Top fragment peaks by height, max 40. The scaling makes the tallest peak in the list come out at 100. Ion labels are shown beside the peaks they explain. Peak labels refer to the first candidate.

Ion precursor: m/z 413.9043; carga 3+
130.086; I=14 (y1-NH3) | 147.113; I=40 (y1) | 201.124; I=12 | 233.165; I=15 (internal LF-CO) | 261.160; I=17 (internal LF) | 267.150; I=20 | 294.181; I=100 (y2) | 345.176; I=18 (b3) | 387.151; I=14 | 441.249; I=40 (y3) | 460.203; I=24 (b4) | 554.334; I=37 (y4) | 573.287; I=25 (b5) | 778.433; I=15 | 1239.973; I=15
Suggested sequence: TKDDILLFFK (0.99)
Formula: C60H94N12O16
Calculated monoisotopic mass: 1238.6911 Da
Precursor mass error: -0.0 ppm
Precursor neutral mass: 1238.691 Da
Stretches of unproven order: T1-D3

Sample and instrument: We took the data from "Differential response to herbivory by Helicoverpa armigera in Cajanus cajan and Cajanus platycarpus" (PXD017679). The material is from Cajanus cajan. Sample details: material: leaf. Protein digestion was performed with trypsin. The data come from Q Exactive HF.